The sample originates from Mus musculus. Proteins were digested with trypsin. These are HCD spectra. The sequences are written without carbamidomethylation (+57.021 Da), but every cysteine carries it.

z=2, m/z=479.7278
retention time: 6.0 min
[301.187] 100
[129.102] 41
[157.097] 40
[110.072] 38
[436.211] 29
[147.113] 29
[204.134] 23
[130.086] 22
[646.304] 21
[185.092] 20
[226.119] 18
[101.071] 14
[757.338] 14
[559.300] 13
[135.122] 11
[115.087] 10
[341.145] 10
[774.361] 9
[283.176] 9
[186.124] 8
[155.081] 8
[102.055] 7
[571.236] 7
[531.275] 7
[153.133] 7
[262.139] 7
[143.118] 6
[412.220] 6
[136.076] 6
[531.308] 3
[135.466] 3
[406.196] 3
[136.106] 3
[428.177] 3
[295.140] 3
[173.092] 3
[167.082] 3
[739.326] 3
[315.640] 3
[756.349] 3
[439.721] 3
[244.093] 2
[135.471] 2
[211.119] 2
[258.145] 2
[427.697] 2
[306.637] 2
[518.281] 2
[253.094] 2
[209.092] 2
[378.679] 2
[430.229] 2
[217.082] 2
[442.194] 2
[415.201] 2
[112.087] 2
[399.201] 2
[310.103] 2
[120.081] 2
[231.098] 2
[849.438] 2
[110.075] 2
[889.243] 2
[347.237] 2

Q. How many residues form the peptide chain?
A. 9 residues in total.

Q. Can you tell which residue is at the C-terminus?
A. It is lysine (K).

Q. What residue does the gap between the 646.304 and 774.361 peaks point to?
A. Observed difference: 128.057. Matching residue: glutamine (Q). Residue mass: 128.059.

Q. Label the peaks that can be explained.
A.
101.071  Imm-Q
102.055  Imm-E
129.102  y(1)-18
130.086  y(1)-17
147.113  y(1)
155.081  internal PG
157.097  a(2)
167.082  b(2)-18
185.092  b(2)
186.124  y(2)-18
204.134  y(2)
217.082  internal DT
226.119  internal PQ
231.098  internal TE
244.093  internal QD
283.176  y(3)-18
295.140  b(3)-18
301.187  y(3)
341.145  internal PQD
378.679  y(7)-18(2+)
412.220  y(4)-18
427.697  y(8)-17(2+)
428.177  b(4)
430.229  y(4)
436.211  y(8)(2+)
442.194  internal PQDT
531.275  y(5)
571.236  internal PQDTE
646.304  y(6)
756.349  y(7)-18
757.338  y(7)-17
774.361  y(7)

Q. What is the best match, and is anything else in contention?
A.
1. SPQDTEPGK	99%